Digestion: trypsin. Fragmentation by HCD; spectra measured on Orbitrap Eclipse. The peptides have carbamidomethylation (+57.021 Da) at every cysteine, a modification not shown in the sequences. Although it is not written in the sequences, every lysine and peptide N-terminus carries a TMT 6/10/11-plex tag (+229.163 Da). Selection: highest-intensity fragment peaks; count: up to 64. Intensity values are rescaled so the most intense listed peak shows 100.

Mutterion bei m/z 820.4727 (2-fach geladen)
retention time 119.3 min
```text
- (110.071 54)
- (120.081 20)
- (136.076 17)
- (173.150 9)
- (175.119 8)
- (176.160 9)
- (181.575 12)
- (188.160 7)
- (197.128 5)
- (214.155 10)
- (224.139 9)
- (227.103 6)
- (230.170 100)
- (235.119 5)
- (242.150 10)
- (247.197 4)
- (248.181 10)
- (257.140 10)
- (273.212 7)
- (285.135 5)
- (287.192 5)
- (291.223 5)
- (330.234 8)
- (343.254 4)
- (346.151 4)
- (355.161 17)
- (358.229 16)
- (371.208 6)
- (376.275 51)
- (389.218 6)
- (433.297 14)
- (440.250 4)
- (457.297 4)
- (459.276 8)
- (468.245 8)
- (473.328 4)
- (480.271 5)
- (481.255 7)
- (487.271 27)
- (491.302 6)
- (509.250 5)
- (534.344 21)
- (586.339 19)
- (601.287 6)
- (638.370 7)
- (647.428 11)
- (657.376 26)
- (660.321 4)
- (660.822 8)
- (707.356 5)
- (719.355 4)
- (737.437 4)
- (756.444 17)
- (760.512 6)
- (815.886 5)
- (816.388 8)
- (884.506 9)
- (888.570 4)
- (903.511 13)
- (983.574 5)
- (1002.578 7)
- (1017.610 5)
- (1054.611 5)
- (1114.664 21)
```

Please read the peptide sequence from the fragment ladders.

The neutral mass is 1638.931 Da for the 2+ precursor at m/z 820.4727.

y series (read from the C-terminus; start 19.018, water plus a proton):
y1 376.275: +357.257 = K(+229.16)
y2 491.302: +115.027 = D
y3 638.370: +147.068 = F
y4 737.437: +99.067 = V
y5 884.506: +147.069 = F
y6 983.574: +99.068 = V
y7 1054.611: +71.037 = A
MH+ minus the last y ion: 585.33 = a gap (residues unknown)

The b ladder begins at 1.007 (a proton) and is read from the N-terminus:
b1 358.229: +357.222 = Q with the terminal +229.16
b2 487.271: +129.042 = E
b3 586.339: +99.068 = V
b4 657.376: +71.037 = A
b5 756.444: +99.068 = V
b6 903.511: +147.067 = F
b7 1002.578: +99.067 = V
From the final b ion to the whole peptide (MH+ minus water): 619.35 = a gap (residues unknown)

The matched sequence, QEVAVFVFDK, has a theoretical mass of 1638.939 Da.

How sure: 0.99
Annotated peaks: [(376.275, "y1"), (491.302, "y2"), (638.370, "y3"), (737.437, "y4"), (884.506, "y5"), (983.574, "y6"), (1054.611, "y7"), (358.229, "b1"), (487.271, "b2"), (586.339, "b3"), (657.376, "b4"), (756.444, "b5"), (903.511, "b6"), (1002.578, "b7"), (330.234, "a1"), (459.276, "a2"), (120.081, "Imm-F"), (230.170, "intact tag")]